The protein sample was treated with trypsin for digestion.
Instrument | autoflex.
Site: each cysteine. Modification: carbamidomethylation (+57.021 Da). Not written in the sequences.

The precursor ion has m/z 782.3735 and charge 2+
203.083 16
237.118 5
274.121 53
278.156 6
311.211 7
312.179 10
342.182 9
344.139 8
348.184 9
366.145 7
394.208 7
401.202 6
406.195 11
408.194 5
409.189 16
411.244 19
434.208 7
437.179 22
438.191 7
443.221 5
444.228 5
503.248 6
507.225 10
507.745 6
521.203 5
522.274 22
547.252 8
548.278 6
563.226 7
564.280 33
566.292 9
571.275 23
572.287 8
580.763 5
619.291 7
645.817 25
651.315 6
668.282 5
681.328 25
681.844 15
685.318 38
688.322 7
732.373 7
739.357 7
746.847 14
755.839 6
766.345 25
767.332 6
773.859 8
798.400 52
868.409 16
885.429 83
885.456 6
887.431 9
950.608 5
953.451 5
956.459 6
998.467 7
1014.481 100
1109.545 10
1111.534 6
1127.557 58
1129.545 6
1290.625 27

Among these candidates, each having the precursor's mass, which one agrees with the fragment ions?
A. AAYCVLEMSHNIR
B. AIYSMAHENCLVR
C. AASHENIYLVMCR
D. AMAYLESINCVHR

D, AMAYLESINCVHR. How many b and y ions does each candidate match? 1 for A, 3 for B, 1 for C and 19 for D.

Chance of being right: 0.99
Marked peaks: {"312.179": "y2+", "411.244": "y3+", "571.275": "y4+", "685.318": "y5+", "798.400": "y6+", "885.429": "y7+", "443.221": "y7++", "1014.481": "y8+", "507.745": "y8++", "1127.557": "y9+", "564.280": "y9++", "1290.625": "y10+", "645.817": "y10++", "681.328": "y11++", "746.847": "y12++", "203.083": "b2+", "274.121": "b3+", "437.179": "b4+", "766.345": "b7+", "668.282": "y5-NH3+", "868.409": "y7-NH3+", "434.208": "y7-H2O++", "1109.545": "y9-H2O+", "409.189": "a4+", "773.859": "prec-NH3++", "366.145": "internal MAY", "406.195": "internal YLE"}